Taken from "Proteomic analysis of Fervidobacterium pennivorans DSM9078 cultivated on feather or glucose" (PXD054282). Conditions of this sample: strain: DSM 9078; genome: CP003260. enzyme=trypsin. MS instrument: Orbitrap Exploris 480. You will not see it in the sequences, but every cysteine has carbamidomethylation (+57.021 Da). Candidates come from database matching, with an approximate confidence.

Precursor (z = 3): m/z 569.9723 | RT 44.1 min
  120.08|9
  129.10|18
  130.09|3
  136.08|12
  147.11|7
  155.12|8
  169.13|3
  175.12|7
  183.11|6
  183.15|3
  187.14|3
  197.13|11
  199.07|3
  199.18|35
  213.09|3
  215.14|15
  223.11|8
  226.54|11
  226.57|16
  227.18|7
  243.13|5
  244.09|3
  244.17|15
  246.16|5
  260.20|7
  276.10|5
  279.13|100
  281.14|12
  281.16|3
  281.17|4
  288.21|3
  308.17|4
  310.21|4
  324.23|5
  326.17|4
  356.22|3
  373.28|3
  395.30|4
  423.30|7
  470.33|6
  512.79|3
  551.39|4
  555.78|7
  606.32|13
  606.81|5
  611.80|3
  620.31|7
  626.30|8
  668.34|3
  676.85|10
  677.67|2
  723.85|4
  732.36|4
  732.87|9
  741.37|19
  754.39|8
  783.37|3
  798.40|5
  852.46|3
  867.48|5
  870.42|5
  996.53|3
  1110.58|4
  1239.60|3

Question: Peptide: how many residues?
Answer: It has 14 residues.

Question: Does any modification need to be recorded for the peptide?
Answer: Negative.

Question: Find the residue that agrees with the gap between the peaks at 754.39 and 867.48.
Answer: A gap of 113.09 fits leucine or isoleucine (L/I), residue mass 113.08.

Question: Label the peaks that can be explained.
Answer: 175.12 (y1 +R); 246.16 (y2 +A); 626.30 (y5 +NHE); 754.39 (y6 +K); 867.48 (y7 +I); 996.53 (y8 +E); 1110.58 (y9 +N); 555.78 (y9(2+)); 1239.60 (y10 +E); 620.31 (y10(2+)); 676.85 (y11(2+) +L); 741.37 (y12(2+) +E); 227.18 (b2 +LI); 356.22 (b3 +E); 611.80 (y10-NH3(2+)); 668.34 (y11-NH3(2+)); 732.36 (y12-H2O(2+)); 732.87 (y12-NH3(2+)); 199.18 (a2)

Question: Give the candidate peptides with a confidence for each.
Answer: LIELENEIKNHEAR (near certain, 99%)

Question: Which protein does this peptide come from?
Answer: Rad50/SbcC-type AAA domain-containing protein (Ferpe_1483, H9UDF9), residues 256 to 269.

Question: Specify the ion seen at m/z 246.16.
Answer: Ion: y2. m/z: 246.16. Corresponds to the last 2 residues (AR), charge 1+.

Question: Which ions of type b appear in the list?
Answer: b2 and b3.

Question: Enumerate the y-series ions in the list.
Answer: y1, y2, y5, y6, y7, y8, y9, y10, y11 and y12.